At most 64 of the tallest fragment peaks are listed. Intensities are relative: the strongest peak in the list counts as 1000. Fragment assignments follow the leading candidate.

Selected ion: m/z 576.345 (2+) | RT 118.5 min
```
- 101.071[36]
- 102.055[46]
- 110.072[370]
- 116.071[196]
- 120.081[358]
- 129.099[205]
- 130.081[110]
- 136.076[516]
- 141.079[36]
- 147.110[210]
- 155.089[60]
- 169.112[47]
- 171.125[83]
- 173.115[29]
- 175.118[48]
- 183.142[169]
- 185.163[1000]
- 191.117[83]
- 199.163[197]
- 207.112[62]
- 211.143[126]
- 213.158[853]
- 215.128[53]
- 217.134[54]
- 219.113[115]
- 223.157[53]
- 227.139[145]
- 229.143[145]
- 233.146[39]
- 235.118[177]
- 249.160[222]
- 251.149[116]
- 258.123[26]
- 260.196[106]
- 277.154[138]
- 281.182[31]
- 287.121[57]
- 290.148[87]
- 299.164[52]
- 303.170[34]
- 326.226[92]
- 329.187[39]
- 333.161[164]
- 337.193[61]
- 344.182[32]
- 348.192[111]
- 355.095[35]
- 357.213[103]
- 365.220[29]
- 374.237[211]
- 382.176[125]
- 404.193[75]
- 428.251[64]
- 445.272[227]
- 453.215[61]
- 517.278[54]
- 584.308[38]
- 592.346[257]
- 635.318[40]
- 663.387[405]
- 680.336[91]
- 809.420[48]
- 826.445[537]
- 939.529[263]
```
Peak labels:
mz,ion
260.196,y2 +LK
374.237,y3 +N
445.272,y4 +A
592.346,y5 +F
663.387,y6 +A
826.445,y7 +Y
939.529,y8 +I
213.158,b2 +VL
357.213,y3-NH3
428.251,y4-NH3
809.420,y7-NH3
185.163,a2
191.117,internal-AF-CO
219.113,internal-AF
249.160,internal-IY-CO
277.154,internal-IY
290.148,internal-AFA
348.192,internal-IYA
382.176,internal-YAF
404.193,internal-AFAN
453.215,internal-YAFA
120.081,imm(F)
136.076,imm(Y)
Call: VLIYAFANLK (prob. 99%)
Calculated mass: 1150.6750 Da; Intensity explained: 62%; Cleavages seen: 7 of 9; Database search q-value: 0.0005; Residues whose order the peaks leave open: V1-L2, L9-K10

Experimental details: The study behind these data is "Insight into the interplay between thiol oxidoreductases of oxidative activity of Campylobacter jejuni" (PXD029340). Organism(s): Campylobacter jejuni subsp. jejuni 81116. enzyme=trypsin. MS used: Q Exactive.